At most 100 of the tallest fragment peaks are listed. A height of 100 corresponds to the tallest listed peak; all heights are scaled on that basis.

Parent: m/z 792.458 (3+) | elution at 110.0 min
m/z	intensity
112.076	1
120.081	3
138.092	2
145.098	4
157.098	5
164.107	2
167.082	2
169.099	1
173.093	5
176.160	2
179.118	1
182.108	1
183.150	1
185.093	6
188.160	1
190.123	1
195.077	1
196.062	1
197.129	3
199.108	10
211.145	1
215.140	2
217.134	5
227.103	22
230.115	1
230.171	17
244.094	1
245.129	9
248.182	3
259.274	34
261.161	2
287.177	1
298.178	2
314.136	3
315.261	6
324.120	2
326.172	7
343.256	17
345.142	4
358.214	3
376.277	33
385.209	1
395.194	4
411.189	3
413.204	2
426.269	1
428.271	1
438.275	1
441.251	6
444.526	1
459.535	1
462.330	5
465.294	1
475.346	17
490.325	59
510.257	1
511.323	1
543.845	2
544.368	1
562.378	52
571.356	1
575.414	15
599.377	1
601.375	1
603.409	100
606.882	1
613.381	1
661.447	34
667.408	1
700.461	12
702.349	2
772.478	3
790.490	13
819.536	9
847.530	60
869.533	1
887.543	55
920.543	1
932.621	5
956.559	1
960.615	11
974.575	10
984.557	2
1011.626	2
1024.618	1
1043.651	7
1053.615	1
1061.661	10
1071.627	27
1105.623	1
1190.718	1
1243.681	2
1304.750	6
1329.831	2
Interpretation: (+229.16)-LFIPFITAGDPSPEVSVK(+229.16)
Reliability: very strong
Modified residues: a TMT 6/10/11-plex tag on the N-terminus and a TMT 6/10/11-plex tag on K18
Calculated monoisotopic mass: 2374.3554 Da
Matched intensity: 88%
Backbone bonds with an ion: 16 of 17
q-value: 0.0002
From protein: Tryptophan synthase alpha chain (trpA, A3F3G4)
Position in protein: 12-29
Species: Bacillus subtilis
Neutral mass: 2374.352 Da
Peaks accounted for:
376.28  y1 +K(+229.16)
475.35  y2 +V
562.38  y3 +S
661.45  y4 +V
790.49  y5 +E
887.54  y6 +P
974.58  y7 +S
1071.63  y8 +P
1243.68  y10 +GD
343.26  b1 +(+229.16)-L
490.33  b2 +F
603.41  b3 +I
700.46  b4 +P
847.53  b5 +F
960.62  b6 +I
1061.66  b7 +T
1304.75  b10 +AGD
544.37  y3-H2O
772.48  y5-H2O
869.53  y6-H2O
956.56  y7-H2O
1053.62  y8-H2O
1043.65  b7-H2O
315.26  a1
462.33  a2
575.41  a3
819.54  a5
932.62  a6
145.10  TA-CO internal
157.10  PS-CO internal
167.08  PS-H2O internal
173.09  TA internal
183.15  IP-CO internal
185.09  PS internal
197.13  IT-H2O internal
199.11  PE-CO internal
211.15  IP internal
215.14  IT internal
217.13  PF-CO internal
227.10  PE internal
230.12  TAG internal
244.09  AGD internal
245.13  PF internal
261.16  FI internal
314.14  SPE internal
326.17  PEV internal
345.14  TAGD internal
358.21  FIP internal
411.19  PSPE internal
413.20  SPEV internal
510.26  PSPEV internal
120.08  Imm-F
230.17  tag ion

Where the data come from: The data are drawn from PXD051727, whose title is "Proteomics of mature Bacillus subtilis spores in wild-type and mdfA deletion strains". The sample originates from Bacillus subtilis PY79. Conditions of this sample: strain: PY79; material: mature spores; extract: high pH reversed-phase peptide fraction; fraction: 7. The protease here was trypsin. Data were collected on Orbitrap Fusion.